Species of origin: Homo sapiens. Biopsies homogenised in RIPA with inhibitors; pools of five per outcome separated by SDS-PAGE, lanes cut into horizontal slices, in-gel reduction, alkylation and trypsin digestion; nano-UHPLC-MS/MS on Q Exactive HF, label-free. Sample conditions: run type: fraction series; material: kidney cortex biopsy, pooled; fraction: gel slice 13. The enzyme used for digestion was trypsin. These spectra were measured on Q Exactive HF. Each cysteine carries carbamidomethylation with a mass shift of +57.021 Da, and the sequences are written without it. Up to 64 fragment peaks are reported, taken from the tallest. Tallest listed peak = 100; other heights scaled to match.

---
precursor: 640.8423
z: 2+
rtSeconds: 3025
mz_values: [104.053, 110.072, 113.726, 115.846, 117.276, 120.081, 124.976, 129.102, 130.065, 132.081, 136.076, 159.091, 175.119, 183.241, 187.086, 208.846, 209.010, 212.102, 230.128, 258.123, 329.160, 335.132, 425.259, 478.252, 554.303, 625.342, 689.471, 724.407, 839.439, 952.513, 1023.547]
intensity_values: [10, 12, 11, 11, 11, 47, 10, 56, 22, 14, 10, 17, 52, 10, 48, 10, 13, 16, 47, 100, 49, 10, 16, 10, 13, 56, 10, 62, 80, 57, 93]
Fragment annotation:
m/z 110.072: immonium H
m/z 159.091: immonium W
m/z 175.119: y1
m/z 230.128: a2
m/z 258.123: b2
m/z 329.160: b3
m/z 425.259: y3
m/z 554.303: y4
m/z 625.342: y5
m/z 724.407: y6
m/z 839.439: y7
m/z 952.513: y8
m/z 1023.547: y9
Suggested sequence: AWALDVAELHR
Probability: 99%
Not ruled out: nothing close
Mods: none; Calculated monoisotopic mass: 1279.6673 Da; Mass error: +2.1 ppm; Bonds covered: 8 of 10; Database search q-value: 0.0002; Protein match: Alanine aminotransferase 1 (GPT, P24298); Position in protein: 213-223; Taxon: Homo sapiens